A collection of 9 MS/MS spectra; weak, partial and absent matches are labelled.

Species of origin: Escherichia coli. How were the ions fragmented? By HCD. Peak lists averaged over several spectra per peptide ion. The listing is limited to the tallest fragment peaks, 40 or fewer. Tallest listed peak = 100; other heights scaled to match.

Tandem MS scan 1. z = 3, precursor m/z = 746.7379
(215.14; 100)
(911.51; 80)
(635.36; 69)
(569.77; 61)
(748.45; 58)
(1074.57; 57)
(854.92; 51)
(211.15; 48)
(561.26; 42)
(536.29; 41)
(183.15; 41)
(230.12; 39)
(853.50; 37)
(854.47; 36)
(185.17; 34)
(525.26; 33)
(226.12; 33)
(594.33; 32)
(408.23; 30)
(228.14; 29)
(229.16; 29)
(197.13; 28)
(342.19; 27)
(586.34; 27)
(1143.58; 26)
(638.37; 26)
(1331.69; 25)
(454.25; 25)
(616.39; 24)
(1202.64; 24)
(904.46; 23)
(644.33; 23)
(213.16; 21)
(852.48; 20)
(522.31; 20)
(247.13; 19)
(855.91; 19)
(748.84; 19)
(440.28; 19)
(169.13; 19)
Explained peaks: 342.19 (b3), 408.23 (y4), 536.29 (y5), 635.36 (y6), 748.45 (y7), 911.51 (y8), 1074.57 (y9), 1202.64 (y10), 1331.69 (y11)
Proposed peptide: MPLLKNPLEQYYLVQGGFK
Probability: 0.99
Other candidates: -
Calculated monoisotopic mass: 2237.1918 Da
Share of listed intensity explained: 29%

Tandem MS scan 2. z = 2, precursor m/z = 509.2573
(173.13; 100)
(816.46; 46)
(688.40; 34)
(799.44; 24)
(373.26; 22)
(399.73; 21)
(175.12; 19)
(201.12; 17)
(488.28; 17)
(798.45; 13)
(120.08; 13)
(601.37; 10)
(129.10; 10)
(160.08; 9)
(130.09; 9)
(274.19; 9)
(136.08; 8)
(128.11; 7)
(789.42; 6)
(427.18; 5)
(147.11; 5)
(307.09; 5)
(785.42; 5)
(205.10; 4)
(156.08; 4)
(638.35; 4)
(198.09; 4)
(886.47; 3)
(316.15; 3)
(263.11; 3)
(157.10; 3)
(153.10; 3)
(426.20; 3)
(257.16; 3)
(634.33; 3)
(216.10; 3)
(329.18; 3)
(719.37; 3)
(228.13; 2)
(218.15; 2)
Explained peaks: 120.08 (immonium F), 129.10 (y1-H2O), 130.09 (y1-NH3), 136.08 (immonium Y), 147.11 (y1), 205.10 (a2), 638.35 (y6), 785.42 (y7), 886.47 (y8)
Proposed peptide: MTFSYAAVK
Probability: 0.90
Other candidates: -
Calculated monoisotopic mass: 1016.5001 Da
Share of listed intensity explained: 13%

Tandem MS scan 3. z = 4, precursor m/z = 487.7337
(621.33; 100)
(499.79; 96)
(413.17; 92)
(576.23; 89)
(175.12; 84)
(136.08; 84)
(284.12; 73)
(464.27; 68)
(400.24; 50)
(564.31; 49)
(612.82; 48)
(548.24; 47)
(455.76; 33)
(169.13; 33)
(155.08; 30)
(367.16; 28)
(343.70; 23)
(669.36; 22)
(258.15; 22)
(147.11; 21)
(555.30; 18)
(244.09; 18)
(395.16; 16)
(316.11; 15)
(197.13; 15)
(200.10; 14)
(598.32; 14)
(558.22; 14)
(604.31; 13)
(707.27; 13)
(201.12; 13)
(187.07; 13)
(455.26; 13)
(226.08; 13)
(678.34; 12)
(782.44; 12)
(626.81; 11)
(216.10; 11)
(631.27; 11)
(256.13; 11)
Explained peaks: 136.08 (immonium Y), 155.08 (b2), 175.12 (y1), 187.07 (internal GE), 200.10 (internal AQ), 216.10 (internal NE-CO), 226.08 (internal NE-H2O), 244.09 (internal NE), 256.13 (a3), 284.12 (b3), 316.11 (internal GEE), 343.70 (y5++), 395.16 (b4-H2O), 400.24 (y6++), 413.17 (b4), 455.76 (y7-NH3++), 464.27 (y7++), 499.79 (y8++), 548.24 (a5), 555.30 (y9-H2O++), 558.22 (b5-H2O), 564.31 (y9++), 576.23 (b5), 598.32 (y4-NH3), 612.82 (y10-NH3++), 621.33 (y10++), 669.36 (y5-NH3), 678.34 (y11-NH3++), 707.27 (b6), 782.44 (y6-NH3)
Proposed peptide: PGEEYMNEAQLAHFRR
Probability: 0.99
Other candidates: -
Calculated monoisotopic mass: 1946.9057 Da
Share of listed intensity explained: 87%

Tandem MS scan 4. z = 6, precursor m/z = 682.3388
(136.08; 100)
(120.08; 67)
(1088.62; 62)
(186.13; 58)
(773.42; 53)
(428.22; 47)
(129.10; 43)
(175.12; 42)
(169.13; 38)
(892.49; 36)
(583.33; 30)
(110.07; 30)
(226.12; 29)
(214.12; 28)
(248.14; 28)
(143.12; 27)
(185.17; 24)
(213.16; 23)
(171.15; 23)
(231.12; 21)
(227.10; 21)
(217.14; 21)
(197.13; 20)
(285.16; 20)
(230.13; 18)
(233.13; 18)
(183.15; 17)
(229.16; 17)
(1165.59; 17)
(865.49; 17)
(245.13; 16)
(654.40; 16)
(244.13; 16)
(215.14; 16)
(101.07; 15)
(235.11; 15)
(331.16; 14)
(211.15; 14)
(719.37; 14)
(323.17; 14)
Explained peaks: 101.07 (immonium Q), 110.07 (immonium H), 120.08 (immonium F), 136.08 (immonium Y), 175.12 (y1), 186.13 (a2), 214.12 (b2), 285.16 (b3), 773.42 (y12++), 865.49 (y14++)
Proposed peptide: NVAVFDTAFHQTM(+15.99)PEESYLYALPYNLYKEHGIRR
Probability: 0.60
Other candidates: -

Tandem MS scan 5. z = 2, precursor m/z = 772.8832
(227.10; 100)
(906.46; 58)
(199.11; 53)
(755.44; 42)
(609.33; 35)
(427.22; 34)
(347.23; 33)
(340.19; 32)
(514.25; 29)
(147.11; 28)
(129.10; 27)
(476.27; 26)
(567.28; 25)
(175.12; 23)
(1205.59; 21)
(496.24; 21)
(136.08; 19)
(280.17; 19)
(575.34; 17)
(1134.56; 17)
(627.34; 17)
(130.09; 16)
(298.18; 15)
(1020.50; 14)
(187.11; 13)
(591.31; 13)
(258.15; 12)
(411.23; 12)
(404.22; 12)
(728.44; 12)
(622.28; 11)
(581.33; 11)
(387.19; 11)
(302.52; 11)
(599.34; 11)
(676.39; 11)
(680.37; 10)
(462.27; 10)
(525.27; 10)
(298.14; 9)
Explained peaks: 129.10 (y1-H2O), 130.09 (y1-NH3), 136.08 (immonium Y), 147.11 (y1), 199.11 (a2), 227.10 (b2), 258.15 (y2-H2O), 340.19 (b3), 387.19 (y3-NH3), 404.22 (y3), 411.23 (b4), 525.27 (b5), 567.28 (y4), 622.28 (b6-NH3), 680.37 (y5), 906.46 (y7), 1020.50 (y8), 1134.56 (y9), 1205.59 (y10)
Proposed peptide: PEIANNPELYQEK
Probability: 0.99
Other candidates: -
Calculated monoisotopic mass: 1543.7518 Da
Share of listed intensity explained: 54%

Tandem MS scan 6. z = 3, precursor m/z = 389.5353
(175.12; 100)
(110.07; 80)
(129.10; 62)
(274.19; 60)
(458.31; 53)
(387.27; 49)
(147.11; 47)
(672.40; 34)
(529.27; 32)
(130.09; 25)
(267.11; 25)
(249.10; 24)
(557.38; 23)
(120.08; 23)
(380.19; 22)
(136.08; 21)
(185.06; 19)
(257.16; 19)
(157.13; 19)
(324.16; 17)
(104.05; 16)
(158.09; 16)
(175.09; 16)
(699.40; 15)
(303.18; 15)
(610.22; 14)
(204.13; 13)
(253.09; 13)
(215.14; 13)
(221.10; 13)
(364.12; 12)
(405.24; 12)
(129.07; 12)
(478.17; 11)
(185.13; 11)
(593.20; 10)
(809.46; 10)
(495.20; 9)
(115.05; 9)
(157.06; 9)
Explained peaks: 110.07 (immonium H), 157.13 (internal AI-CO), 158.09 (y1-NH3), 175.12 (y1), 185.13 (internal AI), 253.09 (internal HD), 257.16 (y2-NH3), 274.19 (y2), 387.27 (y3), 405.24 (y7++), 458.31 (y4), 478.17 (b4-NH3), 495.20 (b4), 557.38 (y5), 593.20 (b5-NH3), 610.22 (b5), 672.40 (y6), 809.46 (y7)
Proposed peptide: NN(+0.98)QHDVAIVR
Probability: 0.80
Other candidates: N(+0.98)NQHDVAIVR [0.15]

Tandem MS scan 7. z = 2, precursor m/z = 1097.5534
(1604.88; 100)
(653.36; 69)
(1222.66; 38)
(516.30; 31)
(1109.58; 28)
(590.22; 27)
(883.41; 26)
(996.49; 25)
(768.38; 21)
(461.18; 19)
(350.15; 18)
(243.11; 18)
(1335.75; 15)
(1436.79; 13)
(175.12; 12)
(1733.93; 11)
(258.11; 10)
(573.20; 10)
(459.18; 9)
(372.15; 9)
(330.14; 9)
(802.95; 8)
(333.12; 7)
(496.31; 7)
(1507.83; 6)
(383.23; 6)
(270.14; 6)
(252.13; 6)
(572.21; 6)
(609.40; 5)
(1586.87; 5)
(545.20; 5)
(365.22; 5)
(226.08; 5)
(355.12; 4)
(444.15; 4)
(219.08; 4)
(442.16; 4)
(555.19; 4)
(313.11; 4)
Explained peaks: 175.12 (y1), 219.08 (b2), 243.11 (internal NQ), 252.13 (internal PAT-H2O), 258.11 (internal QE), 270.14 (internal PAT), 330.14 (internal SNQ), 333.12 (b3), 350.15 (internal DHP), 372.15 (internal NQE), 383.23 (internal PATI), 444.15 (b4-NH3), 459.18 (internal SNQE), 461.18 (b4), 496.31 (internal PATIL), 516.30 (y4), 572.21 (b5-H2O), 573.20 (b5-NH3), 590.22 (b5), 609.40 (internal PATILL), 653.36 (y5), 768.38 (y6), 802.95 (y14++), 883.41 (y7), 996.49 (y8), 1109.58 (y9), 1222.66 (y10), 1335.75 (y11), 1436.79 (y12), 1507.83 (y13), 1586.87 (y14-H2O), 1604.88 (y14), 1733.93 (y15)
Proposed peptide: MSNQEPATILLIDDHPMLR
Probability: 0.99
Other candidates: -
Calculated monoisotopic mass: 2193.0922 Da
Share of listed intensity explained: 95%

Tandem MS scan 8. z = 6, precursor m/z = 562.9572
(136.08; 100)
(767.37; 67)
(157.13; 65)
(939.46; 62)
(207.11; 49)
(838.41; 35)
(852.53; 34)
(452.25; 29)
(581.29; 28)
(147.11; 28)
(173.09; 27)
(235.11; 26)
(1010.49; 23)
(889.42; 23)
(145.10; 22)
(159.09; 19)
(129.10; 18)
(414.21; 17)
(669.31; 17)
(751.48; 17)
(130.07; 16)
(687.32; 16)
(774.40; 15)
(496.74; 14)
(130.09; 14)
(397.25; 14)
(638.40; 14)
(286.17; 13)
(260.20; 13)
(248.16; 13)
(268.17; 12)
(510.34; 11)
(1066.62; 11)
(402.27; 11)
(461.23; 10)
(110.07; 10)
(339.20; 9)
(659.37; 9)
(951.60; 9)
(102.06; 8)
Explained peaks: 102.06 (immonium E), 110.07 (immonium H), 129.10 (y1-H2O), 130.09 (y1-NH3), 136.08 (immonium Y), 147.11 (y1), 260.20 (y2), 397.25 (y3), 414.21 (internal EAGR), 510.34 (y4), 638.40 (y5), 751.48 (y6), 852.53 (y7), 951.60 (y8), 1066.62 (y9)
Proposed peptide: N(+0.98)QLTFNQIALEEAGRYAAEDADVTLQLHLK
Probability: 0.50
Other candidates: NQLTFN(+0.98)QIALEEAGRYAAEDADVTLQLHLK [0.40]

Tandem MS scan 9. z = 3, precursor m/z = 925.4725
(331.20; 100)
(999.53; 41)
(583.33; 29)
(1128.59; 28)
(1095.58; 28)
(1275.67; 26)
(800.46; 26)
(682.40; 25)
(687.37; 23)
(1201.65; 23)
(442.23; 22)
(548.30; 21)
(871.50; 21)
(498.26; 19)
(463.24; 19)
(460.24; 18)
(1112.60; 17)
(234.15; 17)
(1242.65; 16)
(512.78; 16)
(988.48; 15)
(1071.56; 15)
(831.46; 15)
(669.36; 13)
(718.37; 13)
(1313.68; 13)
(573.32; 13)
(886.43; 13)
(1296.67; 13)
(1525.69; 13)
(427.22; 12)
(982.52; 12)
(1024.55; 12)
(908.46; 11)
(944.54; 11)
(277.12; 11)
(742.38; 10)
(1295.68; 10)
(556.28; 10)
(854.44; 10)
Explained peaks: 718.37 (y6), 831.46 (y7), 944.54 (y8), 1201.65 (y11)
Proposed peptide: M(+15.99)SEGWNIAVLGATGAVGEALLETLAER
Probability: 0.60
Other candidates: -